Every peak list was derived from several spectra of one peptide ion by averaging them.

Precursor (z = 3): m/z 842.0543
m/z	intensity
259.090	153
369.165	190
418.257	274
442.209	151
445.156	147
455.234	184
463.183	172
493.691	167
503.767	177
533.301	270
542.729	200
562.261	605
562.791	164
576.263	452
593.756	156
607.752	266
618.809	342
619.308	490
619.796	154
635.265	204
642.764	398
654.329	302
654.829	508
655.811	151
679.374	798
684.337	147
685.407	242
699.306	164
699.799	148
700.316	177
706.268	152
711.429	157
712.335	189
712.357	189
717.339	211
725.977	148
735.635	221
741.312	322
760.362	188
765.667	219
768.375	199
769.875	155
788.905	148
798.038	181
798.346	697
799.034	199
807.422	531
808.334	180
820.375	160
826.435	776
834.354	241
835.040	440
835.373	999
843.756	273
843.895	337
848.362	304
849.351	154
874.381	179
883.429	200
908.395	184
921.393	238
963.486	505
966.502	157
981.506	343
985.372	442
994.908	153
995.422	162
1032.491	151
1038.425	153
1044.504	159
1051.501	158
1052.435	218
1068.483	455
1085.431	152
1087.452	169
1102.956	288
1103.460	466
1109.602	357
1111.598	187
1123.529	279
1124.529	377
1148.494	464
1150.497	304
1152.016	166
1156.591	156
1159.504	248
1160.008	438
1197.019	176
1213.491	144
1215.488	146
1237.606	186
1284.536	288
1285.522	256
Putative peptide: KTC(cam)PEEEDVEAIC(cam)HFFNTIGK
ID confidence: probable
Modifications: carbamidomethylation on C3 and carbamidomethylation on C13
Elemental formula: C109H166N28O37S2
Cleavages seen: 10 of 20
Stretches of unproven order: K1-T2, C3-E7, V9-E10, F16-N17, T18-K21
Matched peaks: y4+ (418.257), y9++ (562.261), y10++ (618.809), y10++ isotope (619.308), y11++ (654.329), y6+ (679.374), y19+++ (765.667), y13++ (768.375), y7+ (826.435), b7+ (874.381), y8+ (963.486), y9+ (1123.529), y9+ isotope (1124.529), b19-H2O++ (1152.016)

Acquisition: The analysed material came from Zea mays. Fragmentation by CID.